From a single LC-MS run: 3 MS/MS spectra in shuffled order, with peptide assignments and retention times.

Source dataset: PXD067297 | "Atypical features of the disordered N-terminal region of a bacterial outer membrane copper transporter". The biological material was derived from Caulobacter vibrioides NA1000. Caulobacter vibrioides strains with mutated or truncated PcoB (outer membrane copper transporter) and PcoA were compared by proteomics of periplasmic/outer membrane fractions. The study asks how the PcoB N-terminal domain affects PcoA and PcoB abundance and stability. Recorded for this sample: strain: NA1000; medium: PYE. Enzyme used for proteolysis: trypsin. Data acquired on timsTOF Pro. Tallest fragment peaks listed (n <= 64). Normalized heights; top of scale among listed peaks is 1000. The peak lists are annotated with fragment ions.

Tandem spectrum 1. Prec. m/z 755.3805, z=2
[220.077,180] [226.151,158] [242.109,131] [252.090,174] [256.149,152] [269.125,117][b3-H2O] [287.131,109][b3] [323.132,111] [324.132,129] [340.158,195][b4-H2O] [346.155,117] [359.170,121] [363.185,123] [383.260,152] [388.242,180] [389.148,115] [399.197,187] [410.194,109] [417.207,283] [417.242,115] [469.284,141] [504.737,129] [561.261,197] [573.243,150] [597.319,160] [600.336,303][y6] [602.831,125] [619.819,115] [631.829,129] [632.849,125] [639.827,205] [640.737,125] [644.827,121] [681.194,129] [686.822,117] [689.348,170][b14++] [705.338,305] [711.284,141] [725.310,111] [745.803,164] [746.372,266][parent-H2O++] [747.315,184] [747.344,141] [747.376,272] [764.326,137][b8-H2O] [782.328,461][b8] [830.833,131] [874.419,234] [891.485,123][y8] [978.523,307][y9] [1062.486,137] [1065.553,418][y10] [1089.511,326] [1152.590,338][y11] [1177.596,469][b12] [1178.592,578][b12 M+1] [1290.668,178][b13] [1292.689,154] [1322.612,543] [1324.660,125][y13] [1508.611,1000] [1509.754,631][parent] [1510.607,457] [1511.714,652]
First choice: GQTASSSYKPAVLSN (secure, 99%)
Recorded at 23.6 min

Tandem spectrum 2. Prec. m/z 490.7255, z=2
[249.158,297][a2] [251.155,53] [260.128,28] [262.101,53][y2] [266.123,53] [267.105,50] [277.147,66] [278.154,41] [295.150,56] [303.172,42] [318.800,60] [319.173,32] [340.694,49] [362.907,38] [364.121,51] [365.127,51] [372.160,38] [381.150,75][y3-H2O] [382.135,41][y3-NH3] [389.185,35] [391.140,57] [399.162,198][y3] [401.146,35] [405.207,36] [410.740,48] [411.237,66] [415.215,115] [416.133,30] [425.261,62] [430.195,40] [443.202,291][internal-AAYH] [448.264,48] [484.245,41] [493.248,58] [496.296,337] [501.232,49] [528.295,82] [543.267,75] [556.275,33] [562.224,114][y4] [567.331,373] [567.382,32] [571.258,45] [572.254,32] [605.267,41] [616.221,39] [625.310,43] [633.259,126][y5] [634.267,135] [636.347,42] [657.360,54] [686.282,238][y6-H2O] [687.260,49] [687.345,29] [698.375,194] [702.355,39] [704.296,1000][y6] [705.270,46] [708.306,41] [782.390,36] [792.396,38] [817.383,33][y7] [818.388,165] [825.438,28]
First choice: YLAAYHQD (secure, 99%)
Recorded at 19.5 min

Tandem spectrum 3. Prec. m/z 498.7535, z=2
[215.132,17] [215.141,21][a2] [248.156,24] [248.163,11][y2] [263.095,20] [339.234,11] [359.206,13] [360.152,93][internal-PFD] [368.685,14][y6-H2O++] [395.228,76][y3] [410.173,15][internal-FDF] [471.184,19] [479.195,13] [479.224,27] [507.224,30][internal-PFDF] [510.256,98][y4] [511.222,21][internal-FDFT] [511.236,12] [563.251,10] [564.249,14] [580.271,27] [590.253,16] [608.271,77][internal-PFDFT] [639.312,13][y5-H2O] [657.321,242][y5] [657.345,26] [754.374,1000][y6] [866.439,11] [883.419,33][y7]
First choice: LEPFDFTK (secure, 99%)
Recorded at 37.5 min